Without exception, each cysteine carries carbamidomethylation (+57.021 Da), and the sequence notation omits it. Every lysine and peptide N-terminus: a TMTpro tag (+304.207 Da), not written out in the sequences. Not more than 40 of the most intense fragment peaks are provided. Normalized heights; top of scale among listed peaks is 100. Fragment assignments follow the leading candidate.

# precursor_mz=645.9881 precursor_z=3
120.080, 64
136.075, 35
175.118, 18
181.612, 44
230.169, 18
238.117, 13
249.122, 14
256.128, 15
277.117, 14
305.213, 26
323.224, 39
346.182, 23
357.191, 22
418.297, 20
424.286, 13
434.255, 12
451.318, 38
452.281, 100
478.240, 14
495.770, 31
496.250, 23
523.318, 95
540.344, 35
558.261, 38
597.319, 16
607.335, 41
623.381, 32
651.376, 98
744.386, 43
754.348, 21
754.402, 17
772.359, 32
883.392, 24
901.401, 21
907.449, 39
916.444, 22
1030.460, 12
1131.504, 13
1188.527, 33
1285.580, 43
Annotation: no ion series assigned
Best candidate: no confident match
Precursor neutral mass: 1934.942 Da

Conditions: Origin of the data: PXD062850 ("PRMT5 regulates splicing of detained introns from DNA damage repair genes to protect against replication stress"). The sample was sourced from Homo sapiens. Experimental condition: material: Merkel cell carcinoma cells. For digestion, trypsin was used. The mass spectrometer used was Orbitrap Eclipse, with HCD as the fragmentation method.